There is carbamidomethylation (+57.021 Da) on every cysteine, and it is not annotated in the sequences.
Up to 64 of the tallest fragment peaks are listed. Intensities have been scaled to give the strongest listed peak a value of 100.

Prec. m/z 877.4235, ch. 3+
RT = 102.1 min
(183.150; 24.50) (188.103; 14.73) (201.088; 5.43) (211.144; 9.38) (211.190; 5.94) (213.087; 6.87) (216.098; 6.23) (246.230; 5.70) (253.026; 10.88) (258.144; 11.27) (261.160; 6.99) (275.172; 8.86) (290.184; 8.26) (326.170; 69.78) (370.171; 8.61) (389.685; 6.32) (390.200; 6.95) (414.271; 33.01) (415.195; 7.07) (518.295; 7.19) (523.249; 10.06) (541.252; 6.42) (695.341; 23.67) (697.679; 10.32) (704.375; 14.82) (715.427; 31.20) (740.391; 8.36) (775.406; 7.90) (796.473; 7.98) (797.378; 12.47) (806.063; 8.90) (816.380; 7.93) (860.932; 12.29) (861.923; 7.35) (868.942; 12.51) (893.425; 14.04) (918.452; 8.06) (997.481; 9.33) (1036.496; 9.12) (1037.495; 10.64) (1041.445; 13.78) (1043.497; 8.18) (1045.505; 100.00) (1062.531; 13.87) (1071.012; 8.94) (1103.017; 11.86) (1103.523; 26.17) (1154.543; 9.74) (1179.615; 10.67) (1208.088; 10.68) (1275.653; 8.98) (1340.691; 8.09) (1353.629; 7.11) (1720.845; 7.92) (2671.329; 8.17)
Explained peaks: 188.10 -> a2, 216.10 -> b2, 258.14 -> y2-NH3, 275.17 -> y2, 326.17 -> internal PLD, 370.17 -> internal PSAN, 390.20 -> y3, 518.30 -> y4, 523.25 -> b5-H2O, 541.25 -> b5, 704.38 -> y5, 775.41 -> y6, 860.93 -> y15^2, 1036.50 -> y19-H2O^2, 1045.51 -> y19^2, 1062.53 -> y8, 1103.02 -> y20^2, 1103.52 -> y20^2 iso1, 1208.09 -> y22^2, 1275.65 -> y11, 1720.85 -> y15
Candidates, best first:
1. NTPLDPSANPANYGGVWTAWKDQK: 90%
Formula: C118H172N32O37 | Calculated monoisotopic mass: 2629.2561 Da | Explained intensity: 50% | Stretches of unproven order: N1-T2, P3-L4, P6-N9, P10-Y13, G14-V16, W17-T18, Q23-K24

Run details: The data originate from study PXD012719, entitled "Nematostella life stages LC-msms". Sample species: Nematostella vectensis. Protease used: trypsin. Instrument: Q Exactive; fragmentation: HCD.